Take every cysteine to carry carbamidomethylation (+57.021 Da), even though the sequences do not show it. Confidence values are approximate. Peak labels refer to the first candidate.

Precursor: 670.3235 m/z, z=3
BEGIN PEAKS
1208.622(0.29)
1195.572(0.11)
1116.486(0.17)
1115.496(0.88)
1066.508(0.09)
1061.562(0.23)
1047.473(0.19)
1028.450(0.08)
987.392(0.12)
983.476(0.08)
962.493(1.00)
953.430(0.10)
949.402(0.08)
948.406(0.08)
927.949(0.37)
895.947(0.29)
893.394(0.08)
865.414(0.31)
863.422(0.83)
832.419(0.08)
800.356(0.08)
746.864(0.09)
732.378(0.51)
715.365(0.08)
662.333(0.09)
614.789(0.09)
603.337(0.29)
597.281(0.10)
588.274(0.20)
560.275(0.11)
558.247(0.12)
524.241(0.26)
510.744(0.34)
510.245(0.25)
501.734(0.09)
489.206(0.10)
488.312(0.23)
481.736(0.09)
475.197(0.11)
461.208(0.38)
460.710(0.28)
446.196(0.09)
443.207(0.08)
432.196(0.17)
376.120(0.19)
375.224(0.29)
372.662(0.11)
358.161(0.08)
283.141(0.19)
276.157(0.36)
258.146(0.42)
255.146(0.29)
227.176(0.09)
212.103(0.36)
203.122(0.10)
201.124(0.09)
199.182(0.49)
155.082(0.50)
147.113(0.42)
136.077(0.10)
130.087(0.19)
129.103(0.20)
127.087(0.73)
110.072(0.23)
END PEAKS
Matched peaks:
ion	m/z
y_1 +K	147.11
y_2 +E	276.16
y_3 +V	375.22
y_4 +L	488.31
y_5 +D	603.34
y_6 +E	732.38
y_7 +M	863.42
y_8 +V	962.49
y_9 +V	1061.56
y_10 +F	1208.62
y_12++ +HM(ox)	746.86
y_16++	927.95
b_2 +GP	155.08
b_3 +G	212.10
b_4 +A	283.14
b_9	948.41
b_10 +V	1047.47
b_10++	524.24
y_1-H2O	129.10
y_1-NH3	130.09
y_2-H2O	258.15
y_16-CH4SO++	895.95
b_10-CH4SO	983.48
a_2	127.09
a_4	255.15
internal EDL	358.16
internal MED	376.12
internal AAYH	443.21
internal MEDL	489.21
internal PGAAYH	597.28
imm H	110.07
imm Y	136.08
b_9 isotope	949.40
Shortlist:
- GPGAAYHM(ox)FVVMEDLVEK | almost certain
Mods: oxidation on M8
Formula: C90H137N21O27S2
Calculated mass: 2007.9434 Da
Cleavages seen: 14 of 17

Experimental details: The specimen is from Homo sapiens. Protease for the digest: trypsin. Acquired with HCD fragmentation.